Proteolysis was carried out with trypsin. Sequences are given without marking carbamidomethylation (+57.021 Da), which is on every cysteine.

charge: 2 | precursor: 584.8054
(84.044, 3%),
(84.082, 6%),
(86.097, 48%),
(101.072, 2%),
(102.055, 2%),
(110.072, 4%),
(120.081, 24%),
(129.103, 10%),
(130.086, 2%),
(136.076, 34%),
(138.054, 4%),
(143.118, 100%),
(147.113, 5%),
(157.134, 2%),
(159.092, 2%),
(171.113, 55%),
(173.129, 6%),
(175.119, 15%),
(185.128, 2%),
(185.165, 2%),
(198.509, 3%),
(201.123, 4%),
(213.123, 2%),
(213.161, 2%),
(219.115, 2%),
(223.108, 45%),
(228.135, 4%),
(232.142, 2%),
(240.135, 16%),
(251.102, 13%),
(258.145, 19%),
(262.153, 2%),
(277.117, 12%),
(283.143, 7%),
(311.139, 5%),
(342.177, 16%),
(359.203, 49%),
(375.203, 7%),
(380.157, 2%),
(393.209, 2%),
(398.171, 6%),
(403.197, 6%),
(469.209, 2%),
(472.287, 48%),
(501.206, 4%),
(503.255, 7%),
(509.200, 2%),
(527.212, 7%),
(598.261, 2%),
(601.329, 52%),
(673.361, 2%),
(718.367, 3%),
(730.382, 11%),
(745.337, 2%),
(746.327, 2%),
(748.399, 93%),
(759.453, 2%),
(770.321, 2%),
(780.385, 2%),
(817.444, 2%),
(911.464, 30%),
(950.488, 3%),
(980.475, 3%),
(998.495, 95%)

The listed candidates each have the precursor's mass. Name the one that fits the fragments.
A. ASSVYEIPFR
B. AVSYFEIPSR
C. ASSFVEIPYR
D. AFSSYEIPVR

B, namely AVSYFEIPSR. Looking at matched b and y ions, we get 1 for A, 10 for B, 1 for C and 3 for D.

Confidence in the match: 0.99
Fragment assignments: 84.044: Imm-E-H2O, 86.097: Imm-L/I, 102.055: Imm-E, 120.081: Imm-F, 136.076: Imm-Y, 143.118: a2, 171.113: b2, 175.119: y1, 223.108: internal SY-CO, 240.135: b3-H2O, 251.102: internal SY, 258.145: b3, 262.153: y2, 277.117: internal FE, 283.143: internal YF-CO, 311.139: internal YF, 342.177: y3-NH3, 359.203: y3, 380.157: internal SYF-H2O, 398.171: internal SYF, 403.197: b4-H2O, 472.287: y4, 527.212: internal SYFE, 601.329: y5, 730.382: y6-H2O, 748.399: y6, 911.464: y7, 980.475: y8-H2O, 998.495: y8